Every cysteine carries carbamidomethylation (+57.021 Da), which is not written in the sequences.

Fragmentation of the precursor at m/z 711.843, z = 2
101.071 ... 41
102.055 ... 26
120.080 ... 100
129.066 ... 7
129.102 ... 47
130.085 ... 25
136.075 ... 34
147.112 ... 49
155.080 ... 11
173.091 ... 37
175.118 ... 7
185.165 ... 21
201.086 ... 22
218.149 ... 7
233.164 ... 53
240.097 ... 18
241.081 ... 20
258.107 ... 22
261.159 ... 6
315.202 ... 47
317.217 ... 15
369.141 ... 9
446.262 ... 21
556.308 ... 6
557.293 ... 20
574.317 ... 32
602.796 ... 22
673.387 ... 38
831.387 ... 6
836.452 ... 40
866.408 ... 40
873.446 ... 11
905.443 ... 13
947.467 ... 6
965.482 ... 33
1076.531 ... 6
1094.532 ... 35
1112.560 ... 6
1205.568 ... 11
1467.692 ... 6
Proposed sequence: AEQEEYVQEGIK (confidence 99%)
Formula: C61H95N15O24
Organism: Mytilus edulis
Residues whose order the peaks leave open: A1-E2, G10-I11
Peak labels: {"immonium Q": 101.071, "immonium E": 102.055, "y1-H2O": 129.102, "y1-NH3": 130.085, "immonium Y": 136.075, "y1": 147.112, "a2": 173.091, "b2": 201.086, "internal EQ-H2O": 240.097, "internal EQ": 258.107, "y3": 317.217, "y4": 446.262, "y5-H2O": 556.308, "y5-NH3": 557.293, "y5": 574.317, "y10-H2O++": 602.796, "y6": 673.387, "y7": 836.452, "y8": 965.482, "y9-H2O": 1076.531, "y9": 1094.532, "y10-NH3": 1205.568}

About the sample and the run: Source organism: Mytilus edulis. Experimental condition: material: digestive gland mitochondria; extract: phosphoprotein enrichment; treatment: normoxic control. Peptides were generated by digestion with trypsin. The experiment used Q Exactive as its mass spectrometer.